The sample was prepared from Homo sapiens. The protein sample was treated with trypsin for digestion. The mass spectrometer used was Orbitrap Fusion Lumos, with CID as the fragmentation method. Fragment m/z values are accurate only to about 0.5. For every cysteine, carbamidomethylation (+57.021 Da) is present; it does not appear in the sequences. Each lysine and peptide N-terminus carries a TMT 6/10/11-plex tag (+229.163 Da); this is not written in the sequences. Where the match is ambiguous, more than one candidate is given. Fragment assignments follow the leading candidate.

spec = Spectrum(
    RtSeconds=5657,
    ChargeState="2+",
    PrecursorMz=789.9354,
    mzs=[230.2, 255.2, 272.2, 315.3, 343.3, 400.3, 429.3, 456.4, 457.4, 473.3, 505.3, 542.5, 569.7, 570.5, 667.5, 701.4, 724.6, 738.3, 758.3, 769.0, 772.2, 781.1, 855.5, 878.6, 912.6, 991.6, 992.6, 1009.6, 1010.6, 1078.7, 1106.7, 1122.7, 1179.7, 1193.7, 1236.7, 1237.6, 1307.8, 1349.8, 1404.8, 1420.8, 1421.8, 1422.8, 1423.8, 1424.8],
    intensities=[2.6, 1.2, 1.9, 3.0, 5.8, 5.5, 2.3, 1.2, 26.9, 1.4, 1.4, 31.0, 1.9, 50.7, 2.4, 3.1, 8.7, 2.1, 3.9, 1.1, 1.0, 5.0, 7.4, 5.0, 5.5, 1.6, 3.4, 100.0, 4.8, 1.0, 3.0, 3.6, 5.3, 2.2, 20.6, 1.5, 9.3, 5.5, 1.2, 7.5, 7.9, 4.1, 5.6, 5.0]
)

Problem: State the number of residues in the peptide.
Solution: Peptide length = 14 residues.

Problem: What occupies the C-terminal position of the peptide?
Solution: Residue: arginine (R).

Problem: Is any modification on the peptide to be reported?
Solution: None to report.

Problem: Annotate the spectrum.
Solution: y2 272.2, a1 315.3, b1 343.3, b2 400.3, a3 429.3, b3 457.4, y4 473.3, a4 542.5, b4 570.5, b5 667.5, y6 701.4, b6 724.6, precursor-H2O++ 781.1, y8 855.5, b8 878.6, y9 912.6, y10-H2O 991.6, y10-NH3 992.6, y10 1009.6, y10 M+1 1010.6, b10 1106.7, y11 1122.7, y12 1179.7, b11 1193.7, y13 1236.7, y13 M+1 1237.6, b12 1307.8, b13 1404.8

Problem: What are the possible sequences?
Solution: LGGLPGPGPMSNPR
Match probability: 0.99

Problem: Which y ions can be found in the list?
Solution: y2, y4, y6, y8, y9, y10, y11, y12 and y13.

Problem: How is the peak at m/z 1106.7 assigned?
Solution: The identity of the m/z 1106.7 peak is b10: the first 10 residues (LGGLPGPGPM), charge 1+.